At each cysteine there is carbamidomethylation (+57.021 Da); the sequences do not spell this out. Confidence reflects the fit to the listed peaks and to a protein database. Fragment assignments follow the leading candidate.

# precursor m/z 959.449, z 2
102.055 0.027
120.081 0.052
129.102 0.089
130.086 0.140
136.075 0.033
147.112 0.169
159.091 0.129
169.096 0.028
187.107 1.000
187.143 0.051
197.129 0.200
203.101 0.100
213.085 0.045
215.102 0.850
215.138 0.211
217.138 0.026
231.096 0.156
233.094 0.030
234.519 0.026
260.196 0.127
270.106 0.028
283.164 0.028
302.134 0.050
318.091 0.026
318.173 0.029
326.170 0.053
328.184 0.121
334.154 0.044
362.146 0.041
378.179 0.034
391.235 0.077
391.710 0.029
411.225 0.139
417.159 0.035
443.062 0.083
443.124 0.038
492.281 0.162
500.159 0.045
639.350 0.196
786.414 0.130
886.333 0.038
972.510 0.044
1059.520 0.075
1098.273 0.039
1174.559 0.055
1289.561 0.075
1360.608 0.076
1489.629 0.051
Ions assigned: 147.112 is y1, 260.196 is y2, 391.235 is y3, 492.281 is y4, 639.350 is y5, 786.414 is y6, 972.510 is y7, 1059.520 is y8, 1174.559 is y9, 1289.561 is y10, 1360.608 is y11, 1489.629 is y12, 215.102 is b2, 328.184 is b3, 129.102 is y1-H2O, 130.086 is y1-NH3, 411.225 is b4-H2O, 187.107 is a2, 187.143 is int LT-CO, 197.129 is int LT-H2O, 203.101 is int TE-CO, 213.085 is int TE-H2O, 215.138 is int LT, 231.096 is int TE, 233.094 is int TM, 302.134 is int TEA, 318.091 is int DDS, 334.154 is int WF, 417.159 is int TEAD, 102.055 is E immonium, 120.081 is F immonium, 159.091 is W immonium
Ranked matches:
- DVLTEADDSWFFTMLK | high
Mods: none
Calculated mass: 1916.8866 Da
Cleavages seen: 14 of 15
Protein match: Methyl-accepting transducer domain-containing protein (HMPREF9195_01972, A0AA87NPC6)
Location: 128-143
Precursor neutral mass: 1916.883 Da
Order not fixed by the main ion series: D1-V2

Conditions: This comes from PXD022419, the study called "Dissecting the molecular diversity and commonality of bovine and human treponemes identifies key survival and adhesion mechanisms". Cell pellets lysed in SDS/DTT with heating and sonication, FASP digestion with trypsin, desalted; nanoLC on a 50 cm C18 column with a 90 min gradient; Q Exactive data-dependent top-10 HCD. The proteins were cleaved with trypsin. Instrument of acquisition: Q Exactive.